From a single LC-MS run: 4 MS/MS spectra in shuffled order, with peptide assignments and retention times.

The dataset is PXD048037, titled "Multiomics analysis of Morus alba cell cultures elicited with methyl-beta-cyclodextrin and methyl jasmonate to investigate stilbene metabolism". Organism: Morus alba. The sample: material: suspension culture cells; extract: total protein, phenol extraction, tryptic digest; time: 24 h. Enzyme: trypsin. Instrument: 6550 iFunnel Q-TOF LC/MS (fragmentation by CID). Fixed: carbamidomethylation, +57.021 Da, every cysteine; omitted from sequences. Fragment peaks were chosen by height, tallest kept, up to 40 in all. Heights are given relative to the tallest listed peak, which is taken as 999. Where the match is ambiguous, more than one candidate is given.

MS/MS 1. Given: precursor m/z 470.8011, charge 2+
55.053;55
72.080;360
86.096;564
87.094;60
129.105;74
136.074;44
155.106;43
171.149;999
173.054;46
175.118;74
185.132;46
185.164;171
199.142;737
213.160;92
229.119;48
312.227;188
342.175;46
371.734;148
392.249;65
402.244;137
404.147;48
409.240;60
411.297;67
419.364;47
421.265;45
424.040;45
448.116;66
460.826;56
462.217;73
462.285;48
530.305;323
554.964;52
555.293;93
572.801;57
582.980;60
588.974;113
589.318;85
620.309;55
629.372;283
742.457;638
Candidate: VVLVQNIR [0.99]
Fragment matches: 171.149 [a(2)], 199.142 [b(2)], 742.457 [y(6)], 86.096 [immonium L/I], 72.080 [immonium V], 530.305 [y(4)], 629.372 [y(5)], 312.227 [b(3)], 185.164 [internal-VL-CO], 371.734 [y(6)^2+], 402.244 [y(3)], 213.160 [internal-VL], 175.118 [y(1)], 411.297 [b(4)], 462.285 [precursor-NH3^2+], 342.175 [internal-VQN], 421.265 [y(7)^2+]
RT (min): 41.1

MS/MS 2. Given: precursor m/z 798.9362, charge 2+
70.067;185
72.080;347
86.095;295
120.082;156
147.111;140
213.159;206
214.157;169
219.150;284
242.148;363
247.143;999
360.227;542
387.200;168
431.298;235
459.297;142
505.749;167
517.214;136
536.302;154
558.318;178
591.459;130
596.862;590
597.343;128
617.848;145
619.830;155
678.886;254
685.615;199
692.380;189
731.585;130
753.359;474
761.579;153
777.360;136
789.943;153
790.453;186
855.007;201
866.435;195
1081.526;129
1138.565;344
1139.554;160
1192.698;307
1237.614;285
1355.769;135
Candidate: VFIVGSGALGCEFLK [0.90]
Fragment matches: 247.143 [b(2)], 360.227 [b(3)], 753.359 [y(6)], 242.148 [internal-GAL], 72.080 [immonium V], 1138.565 [y(11)], 86.095 [immonium L/I], 1237.614 [y(12)], 219.150 [a(2)], 431.298 [a(4)], 213.159 [internal-IV], 866.435 [y(7)], 120.082 [immonium F], 536.302 [y(4)], 459.297 [b(4)], 147.111 [y(1)], 1081.526 [y(10)]
RT (min): 81.7

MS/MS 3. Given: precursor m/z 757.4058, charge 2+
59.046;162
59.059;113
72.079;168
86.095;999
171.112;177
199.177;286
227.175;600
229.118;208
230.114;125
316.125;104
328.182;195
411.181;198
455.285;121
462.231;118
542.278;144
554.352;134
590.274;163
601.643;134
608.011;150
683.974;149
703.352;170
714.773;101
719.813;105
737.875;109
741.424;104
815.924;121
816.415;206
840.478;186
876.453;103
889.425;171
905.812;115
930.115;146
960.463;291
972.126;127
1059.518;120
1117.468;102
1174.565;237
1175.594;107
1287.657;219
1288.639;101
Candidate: ILLDVADALEANEK [0.90]
Fragment matches: 86.095 [immonium L/I], 227.175 [b(2)], 960.463 [y(9)], 199.177 [a(2)], 1174.565 [y(11)], 1287.657 [y(12)], 229.118 [internal-LD], 171.112 [internal-VA], 889.425 [y(8)], 703.352 [y(6)], 72.079 [immonium V], 590.274 [y(5)], 554.352 [b(5)], 455.285 [b(4)], 1059.518 [y(10)]
RT (min): 74.6

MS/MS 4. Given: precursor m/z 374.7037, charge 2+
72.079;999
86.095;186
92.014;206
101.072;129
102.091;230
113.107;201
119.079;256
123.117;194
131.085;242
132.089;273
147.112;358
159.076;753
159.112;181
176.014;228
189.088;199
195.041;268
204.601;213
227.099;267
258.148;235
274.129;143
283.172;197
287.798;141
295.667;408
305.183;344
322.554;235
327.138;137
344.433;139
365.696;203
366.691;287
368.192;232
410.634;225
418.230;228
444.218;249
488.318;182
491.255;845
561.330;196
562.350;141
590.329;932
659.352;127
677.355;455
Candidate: ASVWGTK [0.90]
Fragment matches: 72.079 [immonium V], 590.329 [y(5)], 491.255 [y(4)], 159.076 [b(2)], 677.355 [y(6)], 295.667 [y(5)^2+], 147.112 [y(1)], 305.183 [y(3)], 444.218 [b(4)], 258.148 [b(3)], 365.696 [precursor-H2O^2+], 659.352 [y(6)-H2O]
RT (min): 21.1